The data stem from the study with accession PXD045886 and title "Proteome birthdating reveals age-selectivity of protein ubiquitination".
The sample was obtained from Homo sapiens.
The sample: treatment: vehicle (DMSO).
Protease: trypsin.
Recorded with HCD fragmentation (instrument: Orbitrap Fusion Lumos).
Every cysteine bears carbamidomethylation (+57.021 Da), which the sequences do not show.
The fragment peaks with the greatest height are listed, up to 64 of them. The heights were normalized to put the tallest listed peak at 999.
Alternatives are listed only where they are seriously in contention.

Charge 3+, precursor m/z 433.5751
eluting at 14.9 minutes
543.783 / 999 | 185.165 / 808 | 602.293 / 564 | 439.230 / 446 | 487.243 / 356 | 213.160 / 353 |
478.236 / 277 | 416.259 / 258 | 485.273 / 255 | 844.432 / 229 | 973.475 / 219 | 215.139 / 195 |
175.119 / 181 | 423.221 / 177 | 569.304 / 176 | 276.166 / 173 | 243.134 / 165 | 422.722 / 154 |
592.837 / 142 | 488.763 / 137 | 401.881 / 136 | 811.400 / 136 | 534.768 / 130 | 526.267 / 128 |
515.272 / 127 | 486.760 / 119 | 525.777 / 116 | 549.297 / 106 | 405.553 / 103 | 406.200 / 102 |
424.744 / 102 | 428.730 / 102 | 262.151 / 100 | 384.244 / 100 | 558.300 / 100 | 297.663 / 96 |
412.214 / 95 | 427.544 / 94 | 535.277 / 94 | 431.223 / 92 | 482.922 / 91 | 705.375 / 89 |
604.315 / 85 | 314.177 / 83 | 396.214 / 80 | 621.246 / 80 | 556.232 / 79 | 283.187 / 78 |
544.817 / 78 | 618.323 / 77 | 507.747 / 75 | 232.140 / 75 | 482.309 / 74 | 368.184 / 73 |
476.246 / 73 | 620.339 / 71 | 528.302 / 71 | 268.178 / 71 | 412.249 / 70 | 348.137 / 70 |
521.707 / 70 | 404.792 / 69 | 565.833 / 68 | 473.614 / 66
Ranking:
- VIIEK[GG]YYTR (prob. 99%)
PTMs: a diglycine remnant of ubiquitin on K5 | Chemical formula: C60H95N15O17 | Calculated mass: 1297.7030 Da | Share of listed intensity explained: 52% | From protein: Small ribosomal subunit protein eS17 (RPS17, P08708) | Position in protein: 15-23 | Residues the ladder does not order: V1-I2
Peak assignments: 175.119 = y1, 185.165 = a2, 213.160 = b2, 215.139 = int(IE-CO), 243.134 = int(IE), 276.166 = y2, 422.722 = y5^2, 439.230 = y3, 478.236 = y6-H2O^2, 485.273 = int(IEK[GG]), 487.243 = y6^2, 543.783 = y7^2, 602.293 = y4, 844.432 = y5, 973.475 = y6